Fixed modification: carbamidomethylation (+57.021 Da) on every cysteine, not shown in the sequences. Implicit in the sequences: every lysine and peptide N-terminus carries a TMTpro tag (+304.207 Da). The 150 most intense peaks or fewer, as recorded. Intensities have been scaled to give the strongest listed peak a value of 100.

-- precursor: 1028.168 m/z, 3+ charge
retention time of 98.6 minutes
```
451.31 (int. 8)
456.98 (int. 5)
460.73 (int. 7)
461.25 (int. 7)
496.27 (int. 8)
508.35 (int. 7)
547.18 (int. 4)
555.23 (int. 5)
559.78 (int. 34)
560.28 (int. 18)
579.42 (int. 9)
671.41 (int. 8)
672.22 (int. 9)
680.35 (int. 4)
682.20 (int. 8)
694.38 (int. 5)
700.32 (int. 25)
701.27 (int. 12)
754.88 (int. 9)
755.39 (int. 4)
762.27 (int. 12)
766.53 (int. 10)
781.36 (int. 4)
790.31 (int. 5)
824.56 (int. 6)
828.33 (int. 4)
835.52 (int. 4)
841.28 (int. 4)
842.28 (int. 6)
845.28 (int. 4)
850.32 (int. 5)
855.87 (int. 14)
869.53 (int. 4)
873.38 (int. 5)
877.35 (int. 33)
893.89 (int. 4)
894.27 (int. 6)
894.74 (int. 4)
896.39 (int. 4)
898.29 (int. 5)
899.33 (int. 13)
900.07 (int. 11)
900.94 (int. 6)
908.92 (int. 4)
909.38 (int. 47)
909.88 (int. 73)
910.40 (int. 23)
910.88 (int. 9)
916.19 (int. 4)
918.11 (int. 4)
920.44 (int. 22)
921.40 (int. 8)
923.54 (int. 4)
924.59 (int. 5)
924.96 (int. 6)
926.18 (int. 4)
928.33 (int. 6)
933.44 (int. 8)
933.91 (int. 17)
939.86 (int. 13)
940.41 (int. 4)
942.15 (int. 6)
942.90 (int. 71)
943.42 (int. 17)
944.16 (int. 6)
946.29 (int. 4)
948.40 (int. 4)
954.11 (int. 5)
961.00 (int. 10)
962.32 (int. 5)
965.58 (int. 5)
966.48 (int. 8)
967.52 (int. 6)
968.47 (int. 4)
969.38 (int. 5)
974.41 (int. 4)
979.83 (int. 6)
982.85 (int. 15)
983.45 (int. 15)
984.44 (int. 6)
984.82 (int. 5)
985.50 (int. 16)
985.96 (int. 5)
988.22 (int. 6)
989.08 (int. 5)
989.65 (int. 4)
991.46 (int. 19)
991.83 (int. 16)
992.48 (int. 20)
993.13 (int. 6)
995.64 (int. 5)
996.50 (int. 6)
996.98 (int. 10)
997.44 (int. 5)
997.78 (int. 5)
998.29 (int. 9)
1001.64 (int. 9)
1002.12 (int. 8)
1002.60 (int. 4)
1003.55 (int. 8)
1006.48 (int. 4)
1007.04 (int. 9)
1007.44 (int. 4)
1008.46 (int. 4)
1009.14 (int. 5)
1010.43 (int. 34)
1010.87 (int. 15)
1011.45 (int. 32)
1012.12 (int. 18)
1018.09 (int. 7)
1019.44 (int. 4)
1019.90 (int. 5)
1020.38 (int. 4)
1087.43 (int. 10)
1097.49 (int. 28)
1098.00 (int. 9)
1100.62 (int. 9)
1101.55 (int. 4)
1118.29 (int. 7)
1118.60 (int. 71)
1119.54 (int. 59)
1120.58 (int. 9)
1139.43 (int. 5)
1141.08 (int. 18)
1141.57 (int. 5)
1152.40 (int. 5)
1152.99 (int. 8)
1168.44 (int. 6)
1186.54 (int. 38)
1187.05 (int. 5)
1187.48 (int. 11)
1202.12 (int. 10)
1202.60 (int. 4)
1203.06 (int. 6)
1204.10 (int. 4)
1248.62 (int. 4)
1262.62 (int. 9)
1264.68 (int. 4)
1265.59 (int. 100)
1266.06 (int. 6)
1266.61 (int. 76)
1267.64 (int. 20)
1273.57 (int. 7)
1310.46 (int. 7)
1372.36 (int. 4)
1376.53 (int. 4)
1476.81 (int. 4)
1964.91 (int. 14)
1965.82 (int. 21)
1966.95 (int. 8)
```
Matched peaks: {"451.31": "y1", "508.35": "y2", "579.42": "y3", "694.38": "y4", "920.44": "y6", "1118.60": "y8", "559.78": "y8++", "1476.81": "y12", "909.88": "y15++", "966.48": "y16++", "923.54": "b5", "1152.40": "b7", "1265.59": "b8", "933.91": "b14++", "1964.91": "b15", "982.85": "b15++", "1003.55": "y7-H2O", "1100.62": "y8-H2O", "1248.62": "b8-NH3", "921.40": "y6 13C", "1119.54": "y8 13C", "1965.82": "b15 13C"}
Possible identities:
- EFNLDDNIPEDDSGVPTPEDAGK 90%
Mods: only the fixed ones | Calculated monoisotopic mass: 3081.4912 Da | Matched intensity: 29% | Source protein: SAM and SH3 domain-containing protein 3 (SASH3, O75995) | Species: Homo sapiens | Measured neutral mass: 3081.482 Da | Stretches of unproven order: E1-D5, D6-N7, P9-D11, D12-G14, P16-T17, P18-E19

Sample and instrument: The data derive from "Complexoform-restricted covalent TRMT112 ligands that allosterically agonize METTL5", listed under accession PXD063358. Sampled organism(s): Homo sapiens. The protease here was trypsin. Fragmentation mode: CID. Low-resolution MS/MS; allow 0.5 m/z on fragment masses.